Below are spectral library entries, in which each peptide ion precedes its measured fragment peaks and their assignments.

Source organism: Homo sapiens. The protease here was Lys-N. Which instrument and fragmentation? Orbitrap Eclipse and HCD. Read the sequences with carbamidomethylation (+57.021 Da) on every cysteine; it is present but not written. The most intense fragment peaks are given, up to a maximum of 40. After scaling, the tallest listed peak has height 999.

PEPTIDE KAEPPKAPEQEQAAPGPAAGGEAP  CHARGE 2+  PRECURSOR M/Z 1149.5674
323.166	84	?
323.208	70	int PPK
329.183	85	b3
366.213	64	?
394.204	136	int PGPAA
508.250	63	?
554.254	65	y7-H2O
637.293	269	?
651.378	78	b6
669.318	129	y8
680.338	72	?
690.315	53	?
704.405	105	b7-H2O
708.328	517	y9-H2O
722.420	151	b7
726.340	58	y9
738.377	50	b14++
779.371	96	?
815.409	53	b16++
823.391	997	y10
894.429	119	y11
899.965	70	?
934.974	102	b19++
985.984	52	?
1056.526	133	b22++
1076.551	80	?
1078.551	64	?
1092.051	142	b23++
1092.534	212	?
1147.570	234	?
1205.599	55	b11
1333.675	79	b12
1404.708	169	b13
1405.684	127	?
1447.759	79	a14
1457.740	65	b14-H2O
1458.719	83	b14-NH3
1475.744	999	b14
1629.822	53	b16
1630.837	60	b16 isotope
Match confidence: very strong